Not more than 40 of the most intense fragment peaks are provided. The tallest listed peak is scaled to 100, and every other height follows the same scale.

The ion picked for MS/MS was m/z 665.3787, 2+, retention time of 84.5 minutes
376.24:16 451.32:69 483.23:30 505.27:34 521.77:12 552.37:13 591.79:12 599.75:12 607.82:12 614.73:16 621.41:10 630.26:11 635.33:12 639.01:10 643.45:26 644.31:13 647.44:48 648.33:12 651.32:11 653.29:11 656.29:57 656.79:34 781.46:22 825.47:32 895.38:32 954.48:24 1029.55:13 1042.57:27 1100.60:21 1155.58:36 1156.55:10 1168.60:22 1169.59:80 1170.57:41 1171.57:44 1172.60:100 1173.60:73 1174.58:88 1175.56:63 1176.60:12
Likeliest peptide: [TMTpro]-AEYLNFLR 0.99
Modified residues: a TMTpro tag on the N-terminus
Elemental formula: C56[13C]7H97N13[15N]2O16
Calculated monoisotopic mass: 1328.7413 Da
Precursor mass error: +1.1 ppm
Bond coverage: 6 of 7
Protein match: RNA helicase (KY5_3880, A0A291QBF1)
Position in protein: 585-592
Taxon: Streptomyces formicae
Stretches of unproven order: Y3-L4
Identified fragments: b1 376.24 | b2 505.27 | b3-17 651.32 | parent-18^2 656.29 | b4 781.46 | y6 825.47 | b5 895.38 | y7 954.48 | b6 1042.57 | b7 1155.58 | b7 isotope 1156.55

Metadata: Organism: Streptomyces formicae. Sample details: material: whole-cell biomass; medium: SFM agar; time: 5 days growth. enzyme=trypsin. Instrument: Orbitrap Eclipse, CID. Expect fragment mass errors of up to 0.5 m/z.